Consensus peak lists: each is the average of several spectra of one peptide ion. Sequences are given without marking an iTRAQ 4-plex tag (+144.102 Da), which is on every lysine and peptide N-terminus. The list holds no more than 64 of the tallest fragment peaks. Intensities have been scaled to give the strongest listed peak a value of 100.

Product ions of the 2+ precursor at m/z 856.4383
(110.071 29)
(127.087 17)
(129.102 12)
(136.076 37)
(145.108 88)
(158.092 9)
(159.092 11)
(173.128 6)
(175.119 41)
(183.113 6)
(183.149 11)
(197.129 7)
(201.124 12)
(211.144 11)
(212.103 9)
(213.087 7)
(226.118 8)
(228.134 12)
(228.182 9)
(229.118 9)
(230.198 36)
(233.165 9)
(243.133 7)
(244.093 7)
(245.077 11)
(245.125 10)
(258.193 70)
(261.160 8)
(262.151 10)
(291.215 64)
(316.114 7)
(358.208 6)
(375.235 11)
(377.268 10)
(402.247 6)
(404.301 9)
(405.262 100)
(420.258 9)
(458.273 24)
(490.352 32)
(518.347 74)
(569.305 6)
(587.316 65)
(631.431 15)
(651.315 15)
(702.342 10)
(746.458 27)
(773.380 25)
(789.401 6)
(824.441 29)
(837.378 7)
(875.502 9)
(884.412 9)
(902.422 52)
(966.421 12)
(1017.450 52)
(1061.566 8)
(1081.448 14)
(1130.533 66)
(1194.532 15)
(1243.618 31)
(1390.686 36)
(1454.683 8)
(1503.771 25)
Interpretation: LFILDEADEM(ox)LSR (high, 99%)
Calculated monoisotopic mass: 1710.8620 Da | Intensity explained: 73% | Cleavages seen: 10 of 12 | Residues the ladder does not order: A7-D8, E9-M10
Ion assignments:
| m/z | ion |
|---|---|
| 175.119 | y1+ |
| 262.151 | y2+ |
| 375.235 | y3+ |
| 651.315 | y5+ |
| 837.378 | y7+ |
| 966.421 | y8+ |
| 1081.448 | y9+ |
| 1194.532 | y10+ |
| 1454.683 | y12+ |
| 258.193 | b1+ |
| 405.262 | b2+ |
| 518.347 | b3+ |
| 631.431 | b4+ |
| 746.458 | b5+ |
| 875.502 | b6+ |
| 1061.566 | b8+ |
| 158.092 | y1-NH3+ |
| 245.125 | y2-NH3+ |
| 358.208 | y3-NH3+ |
| 458.273 | y4-CH4SO+ |
| 587.316 | y5-CH4SO+ |
| 702.342 | y6-CH4SO+ |
| 773.380 | y7-CH4SO+ |
| 902.422 | y8-CH4SO+ |
| 1017.450 | y9-CH4SO+ |
| 1130.533 | y10-CH4SO+ |
| 1243.618 | y11-CH4SO+ |
| 1390.686 | y12-CH4SO+ |
| 230.198 | a1+ |
| 377.268 | a2+ |
| 490.352 | a3+ |
| 824.441 | prec-CH4SO++ |
| 316.114 | int. DEA |
| 145.108 | intact tag |

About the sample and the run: The specimen is from Plasmodium falciparum. Acquired with HCD fragmentation.